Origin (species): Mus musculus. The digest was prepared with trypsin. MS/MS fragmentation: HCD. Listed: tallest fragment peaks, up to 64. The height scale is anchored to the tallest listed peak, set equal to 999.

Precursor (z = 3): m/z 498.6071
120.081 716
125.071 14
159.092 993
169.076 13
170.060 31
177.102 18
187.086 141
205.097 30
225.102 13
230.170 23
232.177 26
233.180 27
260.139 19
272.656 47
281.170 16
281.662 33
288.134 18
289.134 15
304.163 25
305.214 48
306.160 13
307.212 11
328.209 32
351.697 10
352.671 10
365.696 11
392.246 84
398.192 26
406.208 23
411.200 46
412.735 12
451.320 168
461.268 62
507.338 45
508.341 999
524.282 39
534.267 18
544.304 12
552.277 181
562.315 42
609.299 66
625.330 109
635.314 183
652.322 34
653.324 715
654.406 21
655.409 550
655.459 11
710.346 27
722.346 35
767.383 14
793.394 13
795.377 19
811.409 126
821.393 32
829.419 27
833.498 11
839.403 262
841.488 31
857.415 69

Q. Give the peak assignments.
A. y1 = 451.320, y2 = 508.341, y3 = 655.409, y3²⁺ = 328.209, y4 = 841.488, y4³⁺ = 281.170, b1 = 392.246, b2 = 552.277, b3 = 653.324, b4 = 839.403, y4-NH3²⁺ = 412.735, b2-H2O = 534.267, b3-H2O = 635.314, b4-H2O = 821.393, a2 = 524.282, a3 = 625.330, a4 = 811.409, FG-CO internal = 177.102, FG internal = 205.097, TW-CO internal = 260.139, TW internal = 288.134, immonium F = 120.081, immonium W = 159.092, intact tag = 305.214

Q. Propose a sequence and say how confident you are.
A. [+304.2071]-SC[+57.0215]TWFGK[+304.2071]
Reliability: almost certain